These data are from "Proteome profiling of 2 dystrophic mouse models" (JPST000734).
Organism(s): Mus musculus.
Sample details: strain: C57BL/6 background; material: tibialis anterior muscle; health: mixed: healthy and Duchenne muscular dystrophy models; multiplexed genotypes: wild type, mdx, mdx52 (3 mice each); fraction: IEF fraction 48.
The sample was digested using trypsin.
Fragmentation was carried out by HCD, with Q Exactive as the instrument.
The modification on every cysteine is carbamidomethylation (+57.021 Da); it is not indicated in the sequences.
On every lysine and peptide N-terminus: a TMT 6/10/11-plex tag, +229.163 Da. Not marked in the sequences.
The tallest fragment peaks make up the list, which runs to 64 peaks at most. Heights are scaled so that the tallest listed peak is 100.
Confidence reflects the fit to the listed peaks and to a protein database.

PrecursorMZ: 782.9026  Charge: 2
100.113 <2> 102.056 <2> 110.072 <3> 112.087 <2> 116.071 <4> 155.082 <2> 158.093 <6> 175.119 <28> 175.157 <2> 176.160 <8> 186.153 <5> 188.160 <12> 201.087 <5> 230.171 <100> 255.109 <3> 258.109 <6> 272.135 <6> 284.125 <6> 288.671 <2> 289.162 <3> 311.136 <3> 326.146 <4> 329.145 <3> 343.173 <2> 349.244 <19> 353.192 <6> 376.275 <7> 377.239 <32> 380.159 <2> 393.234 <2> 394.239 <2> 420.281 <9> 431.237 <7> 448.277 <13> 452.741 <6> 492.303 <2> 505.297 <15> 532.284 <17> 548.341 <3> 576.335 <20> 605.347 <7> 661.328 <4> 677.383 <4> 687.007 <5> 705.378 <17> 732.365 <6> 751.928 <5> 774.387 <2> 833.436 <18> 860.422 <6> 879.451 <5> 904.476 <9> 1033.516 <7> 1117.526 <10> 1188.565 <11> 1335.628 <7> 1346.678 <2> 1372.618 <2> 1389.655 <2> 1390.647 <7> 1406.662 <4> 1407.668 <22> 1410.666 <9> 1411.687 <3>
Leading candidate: FAGAEQAETAANR [99%]
Modified residues: only the fixed ones; Chemical formula: C63[13C]4H106N19[15N]O23; Theoretical neutral mass: 1563.7844 Da; Precursor mass error: +4.0 ppm; Matched intensity: 71%; Order not shown by the fragments: none
Assignments: 102.056: E immonium, 112.087: R-NH3 immonium, 158.093: y1-NH3, 175.119: y1, 201.087: internal AE, 230.171: tag ion, 258.109: internal EQ, 272.135: y2-NH3, 289.162: y2, 311.136: internal AEQ-H2O, 329.145: internal AEQ, 343.173: y3-NH3, 349.244: a1, 377.239: b1, 420.281: a2, 431.237: y4, 448.277: b2, 505.297: b3, 532.284: y5, 548.341: a4, 576.335: b4, 661.328: y6, 677.383: a5, 705.378: b5, 732.365: y7, 774.387: p-NH3++, 833.436: b6, 860.422: y8, 904.476: b7, 1033.516: b8, 1117.526: y11, 1188.565: y12